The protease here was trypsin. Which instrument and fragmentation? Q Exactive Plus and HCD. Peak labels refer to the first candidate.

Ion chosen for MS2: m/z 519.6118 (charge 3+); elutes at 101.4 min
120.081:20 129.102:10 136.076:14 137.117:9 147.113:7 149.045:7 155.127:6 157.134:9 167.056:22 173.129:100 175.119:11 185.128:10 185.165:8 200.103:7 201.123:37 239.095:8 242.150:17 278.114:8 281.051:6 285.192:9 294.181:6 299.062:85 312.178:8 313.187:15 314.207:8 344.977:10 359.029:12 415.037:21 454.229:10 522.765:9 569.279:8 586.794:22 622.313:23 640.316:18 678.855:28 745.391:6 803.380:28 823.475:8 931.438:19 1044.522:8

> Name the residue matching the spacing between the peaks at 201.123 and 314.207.
The gap comes to 113.084. The residue that fits is leucine or isoleucine (L/I), residue mass 113.084.

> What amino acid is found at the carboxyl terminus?
R (arginine).

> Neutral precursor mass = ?
The expression (m/z − 1.00728) × 3 evaluates to 1555.814 Da.

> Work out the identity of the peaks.
175.119,y1
312.178,y2
569.279,y4
640.316,y5
803.380,y6
931.438,y7
1044.522,y8
522.765,y8(2+)
586.794,y10(2+)
622.313,y11(2+)
678.855,y12(2+)
201.123,b2
314.207,b3
173.129,a2
157.134,int. LA-CO
185.128,int. LA
200.103,int. AQ
242.150,int. LQ
313.187,int. ALQ
136.076,Y immonium

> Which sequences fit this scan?
1) SILAGALQYAQEHR | 99%

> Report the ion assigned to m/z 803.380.
You are looking at y6 at m/z 803.380, which corresponds to the last 6 residues (YAQEHR), charge 1+.

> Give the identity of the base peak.
The peak at m/z 173.129 belongs to a2, i.e. the first 2 residues (SI), charge 1+, minus CO.